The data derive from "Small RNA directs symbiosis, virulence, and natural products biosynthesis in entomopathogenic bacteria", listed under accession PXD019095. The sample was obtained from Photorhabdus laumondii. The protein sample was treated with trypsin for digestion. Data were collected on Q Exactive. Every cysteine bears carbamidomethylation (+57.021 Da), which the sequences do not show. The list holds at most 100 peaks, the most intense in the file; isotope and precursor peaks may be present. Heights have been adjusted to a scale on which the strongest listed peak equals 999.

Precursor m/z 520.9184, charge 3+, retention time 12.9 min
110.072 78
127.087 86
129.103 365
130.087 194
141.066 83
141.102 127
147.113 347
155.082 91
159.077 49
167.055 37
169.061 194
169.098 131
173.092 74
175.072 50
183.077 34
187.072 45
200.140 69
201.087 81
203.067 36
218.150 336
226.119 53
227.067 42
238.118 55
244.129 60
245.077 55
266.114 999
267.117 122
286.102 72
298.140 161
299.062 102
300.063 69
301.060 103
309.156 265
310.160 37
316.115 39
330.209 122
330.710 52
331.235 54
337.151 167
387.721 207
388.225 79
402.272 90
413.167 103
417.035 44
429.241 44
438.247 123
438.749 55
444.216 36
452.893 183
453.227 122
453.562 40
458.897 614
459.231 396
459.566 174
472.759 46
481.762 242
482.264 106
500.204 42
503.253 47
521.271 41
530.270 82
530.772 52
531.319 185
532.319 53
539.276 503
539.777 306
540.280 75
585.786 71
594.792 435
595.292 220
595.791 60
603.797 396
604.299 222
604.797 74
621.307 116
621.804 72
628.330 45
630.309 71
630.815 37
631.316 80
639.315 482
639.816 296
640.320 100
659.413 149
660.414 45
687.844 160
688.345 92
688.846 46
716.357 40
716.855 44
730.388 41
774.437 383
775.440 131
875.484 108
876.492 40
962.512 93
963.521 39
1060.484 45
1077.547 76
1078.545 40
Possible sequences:
1) EGPAEDSTN(+0.98)KEAIAK	very strong, 99%
Mods: deamidation on N9 | Elemental formula: C64H105N17O28 | Mass error: +1.2 ppm | Matched intensity: 86% | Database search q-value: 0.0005 | Species: Photorhabdus laumondii | Order not shown by the fragments: none
Fragment assignments:
147.113: y1+
218.150: y2+
331.235: y3+
402.272: y4+
531.319: y5+
659.413: y6+
330.209: y6++
774.437: y7+
387.721: y7++
875.484: y8+
438.247: y8++
962.512: y9+
481.762: y9++
1077.547: y10+
539.276: y10++
603.797: y11++
639.315: y12++
687.844: y13++
458.897: y13+++
716.357: y14++
187.072: b2+
129.103: y1-H2O+
130.087: y1-NH3+
200.140: y2-H2O+
429.241: y8-H2O++
472.759: y9-H2O++
530.270: y10-H2O++
594.792: y11-H2O++
630.309: y12-H2O++
169.061: b2-H2O+
266.114: b3-H2O+
337.151: b4-H2O+
159.077: a2+
127.087: int GP-CO
141.102: int PA-CO
155.082: int GP
169.098: int PA
173.092: int AE-CO
175.072: int DS-CO
183.077: int AE-H2O
201.087: int AE
203.067: int DS
226.119: int GPA
227.067: int ED-H2O
244.129: int N(+0.98)K
245.077: int ED
298.140: int PAE
316.115: int AED
413.167: int PAED
444.216: int N(+0.98)KEA
500.204: int PAEDS
267.117: b3-H2O+ isotope
330.710: y6++ isotope
388.225: y7++ isotope
438.749: y8++ isotope
459.231: y13+++ isotope
459.566: y13+++ 2nd isotope
482.264: y9++ isotope
530.772: y10-H2O++ isotope
532.319: y5+ isotope
539.777: y10++ isotope
540.280: y10++ 2nd isotope
595.292: y11-H2O++ isotope
595.791: y11-H2O++ 2nd isotope
604.299: y11++ isotope
604.797: y11++ 2nd isotope
630.815: y12-H2O++ isotope
639.816: y12++ isotope
640.320: y12++ 2nd isotope
660.414: y6+ isotope
688.345: y13++ isotope
688.846: y13++ 2nd isotope
716.855: y14++ isotope
775.440: y7+ isotope
876.492: y8+ isotope
963.521: y9+ isotope
1078.545: y10+ isotope